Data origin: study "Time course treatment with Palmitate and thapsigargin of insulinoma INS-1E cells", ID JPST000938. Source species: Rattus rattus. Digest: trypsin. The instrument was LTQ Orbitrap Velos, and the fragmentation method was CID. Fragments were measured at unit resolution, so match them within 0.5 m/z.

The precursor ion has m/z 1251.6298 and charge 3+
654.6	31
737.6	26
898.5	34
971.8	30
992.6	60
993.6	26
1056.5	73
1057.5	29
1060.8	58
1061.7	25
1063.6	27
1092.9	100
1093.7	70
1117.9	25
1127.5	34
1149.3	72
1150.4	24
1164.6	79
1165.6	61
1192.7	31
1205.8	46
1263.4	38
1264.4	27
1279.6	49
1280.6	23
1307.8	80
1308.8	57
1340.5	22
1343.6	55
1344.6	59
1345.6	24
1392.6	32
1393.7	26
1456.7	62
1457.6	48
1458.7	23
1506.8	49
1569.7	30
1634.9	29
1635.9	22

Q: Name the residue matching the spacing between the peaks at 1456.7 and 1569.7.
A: Observed 113.0, residue mass 113.1, matched to leucine or isoleucine (L/I).

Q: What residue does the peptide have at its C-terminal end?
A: R, that is, arginine.

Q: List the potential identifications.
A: [iTRAQ8plex]-K[iTRAQ8plex]QVEVDAQQC[Carbamidomethyl]M[Oxidation]LEILDTAGTEQFTAM[Oxidation]R, 0.99

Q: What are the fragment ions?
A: 654.6 b6++, 737.6 b1, 898.5 y7, 1056.5 y9, 1057.5 y9 isotope, 1092.9 b13++, 1127.5 y10, 1149.3 b14++, 1192.7 b5, 1205.8 b15++, 1263.4 b16++, 1307.8 b6, 1308.8 b6 isotope, 1340.5 b18-H2O++ or b18-NH3++, 1343.6 y12, 1456.7 y13, 1457.6 y13 isotope, 1506.8 b8, 1569.7 y14, 1634.9 b9, 1635.9 b9 isotope